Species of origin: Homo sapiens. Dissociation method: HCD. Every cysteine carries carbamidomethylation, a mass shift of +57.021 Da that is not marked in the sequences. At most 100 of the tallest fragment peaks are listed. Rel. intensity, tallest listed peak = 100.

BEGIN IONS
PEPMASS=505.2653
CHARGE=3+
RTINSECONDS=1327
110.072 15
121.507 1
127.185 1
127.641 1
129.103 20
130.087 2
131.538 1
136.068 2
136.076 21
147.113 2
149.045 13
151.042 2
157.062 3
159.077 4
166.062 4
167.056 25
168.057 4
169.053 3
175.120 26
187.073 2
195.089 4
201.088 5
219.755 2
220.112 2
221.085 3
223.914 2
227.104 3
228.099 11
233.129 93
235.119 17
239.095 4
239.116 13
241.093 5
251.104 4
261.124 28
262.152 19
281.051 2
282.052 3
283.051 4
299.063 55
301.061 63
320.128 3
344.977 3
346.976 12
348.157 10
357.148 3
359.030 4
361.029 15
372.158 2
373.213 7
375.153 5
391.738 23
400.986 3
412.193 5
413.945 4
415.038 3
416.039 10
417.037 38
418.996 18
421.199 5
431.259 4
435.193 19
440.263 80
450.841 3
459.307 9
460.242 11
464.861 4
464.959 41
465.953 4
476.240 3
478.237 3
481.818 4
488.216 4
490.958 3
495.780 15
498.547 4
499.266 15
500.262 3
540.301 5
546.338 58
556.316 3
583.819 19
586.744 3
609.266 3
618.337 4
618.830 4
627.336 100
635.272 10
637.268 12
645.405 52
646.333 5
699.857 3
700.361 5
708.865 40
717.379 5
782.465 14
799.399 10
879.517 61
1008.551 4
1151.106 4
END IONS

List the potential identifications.
PYSSAEPHVSGVKR
Match probability: 0.99
Competing matches: none found

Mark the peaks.
110.072 [immonium H], 136.076 [immonium Y], 159.077 [internal-SA], 175.120 [y1], 201.088 [internal-AE], 227.104 [internal-EP], 233.129 [a2], 235.119 [internal-PH], 251.104 [internal-YS], 261.124 [b2], 348.157 [b3], 375.153 [internal-SSAE], 391.738 [y7^2], 431.259 [y8-H2O^2], 435.193 [b4], 440.263 [y8^2], 459.307 [y4], 488.216 [b5-H2O], 495.780 [y9-H2O^2], 499.266 [precursor-H2O^3], 540.301 [y10^2], 546.338 [y5], 583.819 [y11^2], 627.336 [y12^2], 635.272 [b6], 645.405 [y6], 699.857 [y13-H2O^2], 700.361 [y13-H2O^2+i], 708.865 [y13^2], 782.465 [y7], 879.517 [y8]

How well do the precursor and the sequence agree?
By calculation the m/z is 505.2634, which means an error of +3.7 ppm.